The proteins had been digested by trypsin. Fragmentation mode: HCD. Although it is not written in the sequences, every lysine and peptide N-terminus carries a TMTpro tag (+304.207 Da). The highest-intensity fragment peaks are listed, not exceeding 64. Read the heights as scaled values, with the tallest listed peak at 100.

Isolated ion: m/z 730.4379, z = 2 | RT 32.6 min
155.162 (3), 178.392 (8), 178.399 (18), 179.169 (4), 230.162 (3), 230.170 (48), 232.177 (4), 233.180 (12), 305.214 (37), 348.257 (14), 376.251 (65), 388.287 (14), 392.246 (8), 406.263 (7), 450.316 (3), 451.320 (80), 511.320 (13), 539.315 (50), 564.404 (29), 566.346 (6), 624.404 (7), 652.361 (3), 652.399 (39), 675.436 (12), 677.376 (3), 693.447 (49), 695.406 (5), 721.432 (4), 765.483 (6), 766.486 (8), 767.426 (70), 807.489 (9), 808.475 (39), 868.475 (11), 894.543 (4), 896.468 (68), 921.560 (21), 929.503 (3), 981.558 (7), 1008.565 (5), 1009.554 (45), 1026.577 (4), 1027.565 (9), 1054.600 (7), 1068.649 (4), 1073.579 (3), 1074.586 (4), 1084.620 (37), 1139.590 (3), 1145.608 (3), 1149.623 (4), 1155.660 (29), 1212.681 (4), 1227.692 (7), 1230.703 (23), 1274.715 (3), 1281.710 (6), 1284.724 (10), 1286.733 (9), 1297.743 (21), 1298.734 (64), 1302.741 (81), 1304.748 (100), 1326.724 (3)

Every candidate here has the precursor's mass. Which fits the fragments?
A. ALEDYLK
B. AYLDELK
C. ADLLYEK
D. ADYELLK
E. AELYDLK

Option B. Match counts for b and y ions: 6 for A, 12 for B, 4 for C, 6 for D and 6 for E.

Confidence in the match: confident, 99%
Annotated peaks: 451.320 is y1; 767.426 is b4; 896.468 is b5; 376.251 is b1; 539.315 is b2; 693.447 is y3; 1009.554 is b6; 808.475 is y4; 652.399 is b3; 305.214 is intact tag; 1084.620 is y6; 564.404 is y2; 921.560 is y5; 348.257 is a1; 511.320 is a2; 675.436 is y3-18; 868.475 is a5; 624.404 is a3; 981.558 is a6; 721.432 is precursor-18^2